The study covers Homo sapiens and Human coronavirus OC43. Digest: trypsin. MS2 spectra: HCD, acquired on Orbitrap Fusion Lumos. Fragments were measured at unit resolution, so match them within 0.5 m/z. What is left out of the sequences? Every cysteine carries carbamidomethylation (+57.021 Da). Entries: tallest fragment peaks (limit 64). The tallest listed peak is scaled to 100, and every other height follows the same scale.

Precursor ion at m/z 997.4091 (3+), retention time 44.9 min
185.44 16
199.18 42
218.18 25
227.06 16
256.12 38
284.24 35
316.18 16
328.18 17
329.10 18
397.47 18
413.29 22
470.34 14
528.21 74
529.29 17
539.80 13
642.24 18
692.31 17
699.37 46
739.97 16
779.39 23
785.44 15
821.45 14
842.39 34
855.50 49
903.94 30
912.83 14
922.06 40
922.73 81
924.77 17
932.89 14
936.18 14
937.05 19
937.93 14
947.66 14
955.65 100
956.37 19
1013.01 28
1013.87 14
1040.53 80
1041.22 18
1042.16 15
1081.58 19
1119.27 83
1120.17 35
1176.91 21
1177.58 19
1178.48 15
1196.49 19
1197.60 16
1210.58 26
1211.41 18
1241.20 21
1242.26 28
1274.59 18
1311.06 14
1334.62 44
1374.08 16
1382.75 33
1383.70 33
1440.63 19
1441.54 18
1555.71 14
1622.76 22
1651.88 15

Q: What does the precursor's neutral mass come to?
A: 2989.205 Da = 3 × (m/z − 1.00728).

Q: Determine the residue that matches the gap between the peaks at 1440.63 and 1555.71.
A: Difference 115.08, in line with aspartate (D) (residue mass 115.03).

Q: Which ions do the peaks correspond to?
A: 218.18 (y2 +AK) | 692.31 (y6) | 821.45 (y7 +E) | 1196.49 (y10 +DME) | 1440.63 (y12 +ED) | 1555.71 (y13 +D) | 842.39 (y14²⁺ +K) | 1013.01 (y17²⁺ +DPE) | 1119.27 (y19²⁺ +PD) | 1176.91 (y20²⁺ +D) | 1241.20 (y21²⁺ +E) | 1382.75 (y23²⁺ +PW) | 922.06 (y23³⁺) | 227.06 (b2 +LL) | 316.18 (y3-NH3) | 199.18 (a2) | 955.65 (b16²⁺ or y16²⁺) | 1081.58 (b9 or y9) | 1197.60 (y10 13C) | 1441.54 (y12 13C)

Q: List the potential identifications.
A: LLPWEDPDDPEKDEDDMEETEEDAK, 99%

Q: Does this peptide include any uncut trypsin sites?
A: 1 in total, after K12.

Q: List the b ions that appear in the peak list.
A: b2.